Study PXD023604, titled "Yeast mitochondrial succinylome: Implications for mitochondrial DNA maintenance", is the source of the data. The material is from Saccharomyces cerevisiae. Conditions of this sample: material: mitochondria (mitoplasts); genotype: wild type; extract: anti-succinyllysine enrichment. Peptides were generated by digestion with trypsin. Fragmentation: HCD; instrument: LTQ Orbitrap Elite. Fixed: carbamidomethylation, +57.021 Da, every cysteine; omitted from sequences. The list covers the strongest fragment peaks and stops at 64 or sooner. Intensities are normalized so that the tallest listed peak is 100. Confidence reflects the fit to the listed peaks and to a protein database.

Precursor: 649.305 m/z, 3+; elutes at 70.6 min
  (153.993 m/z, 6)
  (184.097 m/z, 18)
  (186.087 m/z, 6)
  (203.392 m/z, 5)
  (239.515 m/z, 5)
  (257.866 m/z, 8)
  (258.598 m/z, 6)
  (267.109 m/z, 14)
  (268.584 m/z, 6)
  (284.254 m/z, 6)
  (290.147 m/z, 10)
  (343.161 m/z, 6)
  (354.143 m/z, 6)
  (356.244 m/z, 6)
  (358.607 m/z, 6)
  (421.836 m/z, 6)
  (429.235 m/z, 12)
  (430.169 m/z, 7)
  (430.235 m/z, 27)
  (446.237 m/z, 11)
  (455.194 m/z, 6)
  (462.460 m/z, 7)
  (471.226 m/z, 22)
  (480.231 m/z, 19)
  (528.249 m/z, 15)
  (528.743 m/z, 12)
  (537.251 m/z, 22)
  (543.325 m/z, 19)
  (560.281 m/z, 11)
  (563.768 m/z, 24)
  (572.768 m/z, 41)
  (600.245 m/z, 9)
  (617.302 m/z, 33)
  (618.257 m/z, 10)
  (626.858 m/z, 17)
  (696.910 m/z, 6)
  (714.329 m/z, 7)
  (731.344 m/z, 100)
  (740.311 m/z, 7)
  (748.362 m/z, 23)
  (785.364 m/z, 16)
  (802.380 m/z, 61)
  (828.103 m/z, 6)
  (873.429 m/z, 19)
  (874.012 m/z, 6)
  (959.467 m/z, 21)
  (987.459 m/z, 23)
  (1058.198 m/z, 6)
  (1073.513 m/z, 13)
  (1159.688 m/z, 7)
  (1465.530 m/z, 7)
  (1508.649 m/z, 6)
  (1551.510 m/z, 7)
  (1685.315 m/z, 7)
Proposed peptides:
1. EHSTYLK[+100.0160]NAANGNGVDR, probability 0.99
Cleavages seen: 12 of 16 | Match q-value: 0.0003 | Protein match: Carnitine O-acetyltransferase, mitochondrial (CAT2, P32796) | Residues: 544-560 | Measured neutral mass: 1944.893 Da
Labelled peaks: 186.087 -> internal NA | 267.109 -> b2 | 290.147 -> y2 | 343.161 -> internal K[+100.0160]N | 354.143 -> b3 | 446.237 -> y4 | 455.194 -> b4 | 471.226 -> b7-H2O++ | 480.231 -> b7++ | 528.249 -> b8-H2O++ | 528.743 -> b8-NH3++ | 537.251 -> b8++ | 560.281 -> y5 | 563.768 -> b9-H2O++ | 572.768 -> b9++ | 600.245 -> b5-H2O | 617.302 -> y6 | 618.257 -> b5 | 714.329 -> y7-NH3 | 731.344 -> b6 | 785.364 -> y8-NH3 | 802.380 -> y8 | 873.429 -> y9 | 987.459 -> y10